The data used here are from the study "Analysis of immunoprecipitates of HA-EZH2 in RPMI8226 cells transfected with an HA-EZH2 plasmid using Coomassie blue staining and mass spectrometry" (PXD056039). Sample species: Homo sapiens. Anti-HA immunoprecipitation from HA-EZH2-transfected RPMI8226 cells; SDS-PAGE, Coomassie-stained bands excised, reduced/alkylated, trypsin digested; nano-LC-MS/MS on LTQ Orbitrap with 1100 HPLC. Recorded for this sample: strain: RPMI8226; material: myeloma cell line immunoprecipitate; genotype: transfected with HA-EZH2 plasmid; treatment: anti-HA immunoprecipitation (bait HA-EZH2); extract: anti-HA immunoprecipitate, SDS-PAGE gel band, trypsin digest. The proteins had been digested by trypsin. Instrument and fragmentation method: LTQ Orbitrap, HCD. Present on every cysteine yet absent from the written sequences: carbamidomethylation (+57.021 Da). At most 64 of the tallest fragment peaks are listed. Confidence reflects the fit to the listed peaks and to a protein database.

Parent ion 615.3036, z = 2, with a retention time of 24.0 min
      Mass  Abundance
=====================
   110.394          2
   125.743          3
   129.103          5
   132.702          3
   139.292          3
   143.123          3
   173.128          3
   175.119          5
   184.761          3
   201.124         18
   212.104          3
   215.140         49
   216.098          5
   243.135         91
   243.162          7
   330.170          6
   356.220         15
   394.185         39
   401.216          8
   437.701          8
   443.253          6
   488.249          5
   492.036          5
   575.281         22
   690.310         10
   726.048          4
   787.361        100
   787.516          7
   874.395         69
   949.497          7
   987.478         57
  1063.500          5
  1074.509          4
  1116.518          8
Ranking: {"LEISPDSSPER": "confident"}
Error: -0.7 ppm | Explained intensity: 88% | Species: Homo sapiens | Neutral mass: 1228.593 Da
What each peak is: 173.128 [IS-CO internal], 175.119 [y1], 201.124 [IS internal], 215.140 [a2], 243.135 [b2], 330.170 [EIS internal], 356.220 [b3], 394.185 [y7 2+], 401.216 [y3], 437.701 [y8 2+], 443.253 [b4], 488.249 [y4], 575.281 [y5], 690.310 [y6], 787.361 [y7], 874.395 [y8], 987.478 [y9], 1116.518 [y10]